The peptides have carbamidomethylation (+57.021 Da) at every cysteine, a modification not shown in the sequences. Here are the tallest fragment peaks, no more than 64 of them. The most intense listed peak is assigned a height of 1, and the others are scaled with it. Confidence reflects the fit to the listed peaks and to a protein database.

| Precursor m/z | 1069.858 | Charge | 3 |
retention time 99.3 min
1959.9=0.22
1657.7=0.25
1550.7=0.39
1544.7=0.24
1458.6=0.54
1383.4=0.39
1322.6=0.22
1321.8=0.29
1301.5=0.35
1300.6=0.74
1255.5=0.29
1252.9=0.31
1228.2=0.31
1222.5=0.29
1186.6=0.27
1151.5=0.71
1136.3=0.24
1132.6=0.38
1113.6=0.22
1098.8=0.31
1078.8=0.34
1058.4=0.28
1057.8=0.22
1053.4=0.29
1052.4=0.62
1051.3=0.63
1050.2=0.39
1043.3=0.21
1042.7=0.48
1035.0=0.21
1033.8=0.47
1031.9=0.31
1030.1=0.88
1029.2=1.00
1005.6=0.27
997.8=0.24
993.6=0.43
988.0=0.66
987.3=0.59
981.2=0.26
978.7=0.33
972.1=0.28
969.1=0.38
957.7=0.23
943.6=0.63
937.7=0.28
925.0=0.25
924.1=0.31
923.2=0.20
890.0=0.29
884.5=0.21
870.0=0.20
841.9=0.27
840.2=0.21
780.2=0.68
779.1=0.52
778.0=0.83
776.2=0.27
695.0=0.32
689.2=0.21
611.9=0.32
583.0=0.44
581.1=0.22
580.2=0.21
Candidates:
- VALQSPDVELVAVNDPFITTDYMTYMFK	90%
Molecular formula: C147H223N31O45S2
Theoretical neutral mass: 3206.5556 Da
Cleavages seen: 8 of 27
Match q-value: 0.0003
Neutral mass: 3206.552 Da
Residues whose order the peaks leave open: V1-L10, N14-D15, P16-I18, T19-D21, Y22-M23, T24-K28
Assignments:
689.2: y5
776.2: b15^2
943.6: y15^2
993.6: y16^2
1029.2: y17^2
1078.8: y18^2
1113.6: b21^2
1151.5: b11
1222.5: b12
1300.6: y10
1301.5: y10+i
1321.8: b13
1550.7: b15
1657.7: y13

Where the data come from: The sample was digested using trypsin. Fragmented by CID. Low-resolution MS/MS; allow 0.5 m/z on fragment masses.